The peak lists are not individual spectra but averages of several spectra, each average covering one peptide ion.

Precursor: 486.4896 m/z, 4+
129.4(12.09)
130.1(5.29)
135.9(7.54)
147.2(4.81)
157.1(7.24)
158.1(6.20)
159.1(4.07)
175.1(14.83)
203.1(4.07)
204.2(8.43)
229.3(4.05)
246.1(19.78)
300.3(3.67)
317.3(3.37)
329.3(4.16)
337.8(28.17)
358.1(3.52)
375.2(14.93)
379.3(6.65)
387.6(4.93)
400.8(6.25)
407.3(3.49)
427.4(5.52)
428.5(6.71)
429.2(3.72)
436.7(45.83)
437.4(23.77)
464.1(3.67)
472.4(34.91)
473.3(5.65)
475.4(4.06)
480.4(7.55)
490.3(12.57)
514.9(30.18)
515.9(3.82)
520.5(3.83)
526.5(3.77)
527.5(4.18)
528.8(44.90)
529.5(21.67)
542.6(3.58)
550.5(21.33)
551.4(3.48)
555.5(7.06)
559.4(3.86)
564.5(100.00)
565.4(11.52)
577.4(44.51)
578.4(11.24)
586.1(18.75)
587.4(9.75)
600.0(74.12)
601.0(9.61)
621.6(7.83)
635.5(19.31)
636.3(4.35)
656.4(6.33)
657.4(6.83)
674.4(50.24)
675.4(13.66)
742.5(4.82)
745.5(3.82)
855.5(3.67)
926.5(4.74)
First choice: RREWEDALAAAPSDEAR
Conf.: 0.99
Lower-ranked matches: none in contention
Calculated mass: 1941.9293 Da; Share of listed intensity explained: 62%; Bonds covered: 12 of 16; Order not fixed by the main ion series: R1-E5
Annotation: y1 = 175.1; y2 = 246.1; y6(2+) = 337.8; y3 = 375.2; b5(2+) = 379.3; b6(2+) = 436.7; b7(2+) = 472.4; y4 = 490.3; b8(2+) = 528.8; y5-18 = 559.4; b9(2+) = 564.5; y5 = 577.4; y5 isotope = 578.4; b10(2+) = 600.0; b11(2+) = 635.5; y6-18 = 656.4; y6 = 674.4; y6 isotope = 675.4; y7 = 745.5; b7-17 = 926.5

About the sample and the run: The sample is from Zea mays. Ion dissociation was performed by HCD. The fragment scans are low resolution (about ±0.5 m/z).